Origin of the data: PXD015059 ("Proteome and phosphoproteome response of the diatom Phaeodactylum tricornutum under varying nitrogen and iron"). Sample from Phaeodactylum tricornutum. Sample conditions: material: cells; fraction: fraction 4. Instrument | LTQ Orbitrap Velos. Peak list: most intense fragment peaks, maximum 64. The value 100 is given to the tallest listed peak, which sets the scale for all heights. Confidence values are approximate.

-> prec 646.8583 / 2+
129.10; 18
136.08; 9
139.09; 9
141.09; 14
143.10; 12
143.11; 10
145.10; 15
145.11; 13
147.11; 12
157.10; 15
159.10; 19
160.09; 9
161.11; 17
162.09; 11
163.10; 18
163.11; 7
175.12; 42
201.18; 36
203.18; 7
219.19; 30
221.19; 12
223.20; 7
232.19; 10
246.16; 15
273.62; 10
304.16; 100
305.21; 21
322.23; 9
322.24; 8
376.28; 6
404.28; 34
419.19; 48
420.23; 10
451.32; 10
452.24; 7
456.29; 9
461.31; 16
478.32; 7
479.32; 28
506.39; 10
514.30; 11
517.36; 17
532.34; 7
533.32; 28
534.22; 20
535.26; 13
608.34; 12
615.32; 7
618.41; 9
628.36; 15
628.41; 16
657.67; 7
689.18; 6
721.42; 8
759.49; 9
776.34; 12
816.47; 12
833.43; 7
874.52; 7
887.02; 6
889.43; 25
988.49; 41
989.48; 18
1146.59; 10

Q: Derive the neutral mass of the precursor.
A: 1291.702 Da, found by subtracting 1.00728 from the m/z and multiplying the difference by 2.

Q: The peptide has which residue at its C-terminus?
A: R, arginine.

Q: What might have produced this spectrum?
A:
- [+304.2054]-VIEIDDER 0.90

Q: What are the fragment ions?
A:
ion	m/z
y1 +R	175.12
y2 +E	304.16
y3 +D	419.19
y4 +D	534.22
y6 +EI	776.34
y7 +I	889.43
b1 +[+304.2054]-V	404.28
b2 +I	517.36
b4 +EI	759.49
b5 +D	874.52
a1	376.28
a3	618.41
cleaved tag	305.21